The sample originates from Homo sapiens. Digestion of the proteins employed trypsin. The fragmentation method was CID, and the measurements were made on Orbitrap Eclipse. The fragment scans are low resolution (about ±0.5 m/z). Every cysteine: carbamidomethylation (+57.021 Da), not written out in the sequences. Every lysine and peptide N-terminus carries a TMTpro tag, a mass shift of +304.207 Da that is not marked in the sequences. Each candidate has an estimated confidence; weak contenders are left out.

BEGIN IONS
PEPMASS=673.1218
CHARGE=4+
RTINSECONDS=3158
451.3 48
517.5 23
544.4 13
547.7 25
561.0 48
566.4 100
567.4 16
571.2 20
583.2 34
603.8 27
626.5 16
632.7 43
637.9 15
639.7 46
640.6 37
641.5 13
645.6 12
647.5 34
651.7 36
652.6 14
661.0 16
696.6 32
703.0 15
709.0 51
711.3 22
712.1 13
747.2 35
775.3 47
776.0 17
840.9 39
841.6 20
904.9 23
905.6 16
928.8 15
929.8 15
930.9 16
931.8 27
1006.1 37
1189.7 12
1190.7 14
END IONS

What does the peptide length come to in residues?
Number of residues: 15.

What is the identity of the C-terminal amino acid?
Lysine, i.e. K.

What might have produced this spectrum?
1) EKDLAQQQMQSDLDK [firm]

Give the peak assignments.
{"566.4": "y2", "451.3": "y1", "775.3": "b8²⁺", "840.9": "b9²⁺", "1006.1": "b12²⁺", "647.5": "b6²⁺", "547.7": "b4²⁺", "904.9": "b10²⁺", "711.3": "b7²⁺", "571.2": "y7²⁺", "567.4": "y2+i"}